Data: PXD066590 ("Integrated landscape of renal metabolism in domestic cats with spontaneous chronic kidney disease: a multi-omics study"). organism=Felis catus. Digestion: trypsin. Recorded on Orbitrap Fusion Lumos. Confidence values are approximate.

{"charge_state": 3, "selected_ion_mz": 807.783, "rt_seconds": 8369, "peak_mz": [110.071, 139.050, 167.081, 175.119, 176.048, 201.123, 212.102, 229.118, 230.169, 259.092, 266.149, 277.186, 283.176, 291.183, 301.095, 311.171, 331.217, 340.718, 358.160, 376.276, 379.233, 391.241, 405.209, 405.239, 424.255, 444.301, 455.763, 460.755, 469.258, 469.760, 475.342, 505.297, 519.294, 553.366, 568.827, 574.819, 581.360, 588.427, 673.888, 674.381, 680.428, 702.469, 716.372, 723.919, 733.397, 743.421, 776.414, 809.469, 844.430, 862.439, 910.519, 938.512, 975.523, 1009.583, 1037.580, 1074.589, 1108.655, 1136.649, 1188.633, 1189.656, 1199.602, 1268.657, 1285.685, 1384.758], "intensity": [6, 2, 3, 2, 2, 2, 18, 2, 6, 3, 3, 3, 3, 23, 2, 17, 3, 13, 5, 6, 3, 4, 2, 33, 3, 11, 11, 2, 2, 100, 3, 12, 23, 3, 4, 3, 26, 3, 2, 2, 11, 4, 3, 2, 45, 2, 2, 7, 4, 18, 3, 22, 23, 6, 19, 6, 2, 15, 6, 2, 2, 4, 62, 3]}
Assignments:
175.119	y1+
733.397	y7+
862.439	y8+
975.523	y9+
1074.589	y10+
1188.633	y11+
1285.685	y12+
1384.758	y13+
331.217	b1+
444.301	b2+
581.360	b3+
291.183	b3++
680.428	b4+
340.718	b4++
809.469	b5+
405.239	b5++
938.512	b6+
469.760	b6++
1037.580	b7+
519.294	b7++
1136.649	b8+
568.827	b8++
674.381	b10++
716.372	y7-NH3+
844.430	y8-H2O+
1268.657	y12-NH3+
460.755	b6-H2O++
553.366	a3+
910.519	a6+
1009.583	a7+
1108.655	a8+
201.123	VE-CO internal
212.102	PN internal
229.118	VE internal
259.092	EE internal
311.171	VPN internal
358.160	VEE internal
424.255	PNVI internal
110.071	Imm-H
230.169	whole tag
Match: (tmt)-TLHVEEVVPNVIEPSFGLGR - 99%
Theoretical neutral mass: 2420.3266 Da; Intensity explained: 87%; Bonds covered: 14 of 19; Order not shown by the fragments: P14-G19